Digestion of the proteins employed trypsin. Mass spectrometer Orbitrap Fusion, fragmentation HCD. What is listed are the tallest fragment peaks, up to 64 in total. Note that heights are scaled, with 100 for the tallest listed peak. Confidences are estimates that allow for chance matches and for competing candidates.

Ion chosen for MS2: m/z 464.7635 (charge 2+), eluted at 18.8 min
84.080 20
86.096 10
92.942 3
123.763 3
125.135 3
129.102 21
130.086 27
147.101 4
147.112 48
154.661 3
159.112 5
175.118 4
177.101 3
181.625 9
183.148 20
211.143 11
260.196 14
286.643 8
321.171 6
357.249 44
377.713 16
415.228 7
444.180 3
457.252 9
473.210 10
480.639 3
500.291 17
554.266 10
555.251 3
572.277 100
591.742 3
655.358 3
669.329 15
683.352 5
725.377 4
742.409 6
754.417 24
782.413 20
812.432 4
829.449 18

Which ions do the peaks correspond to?
y1 +K at 147.112, y2 +L at 260.196, y3 +P at 357.249, y7 at 829.449, y7++ at 415.228, b4 at 457.252, b5 +D at 572.277, b5++ at 286.643, b6 +P at 669.329, b7 +L at 782.413, y1-H2O at 129.102, y1-NH3 at 130.086, b5-H2O at 554.266, b5-NH3 at 555.251, a2 at 159.112, a7 at 754.417, internal-PL-CO at 183.148, internal-PL at 211.143, internal-SNRD at 473.210, immonium K-NH3 at 84.080, immonium L/I at 86.096

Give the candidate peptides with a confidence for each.
VSNRDPLK
Confidence: firm

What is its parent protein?
Glyceraldehyde-3-phosphate dehydrogenase GAPB, chloroplastic (GAPB, P25857), residues 157 to 164; it is shared, with other genes numbering 2.

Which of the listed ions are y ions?
y1, y2, y3 and y7.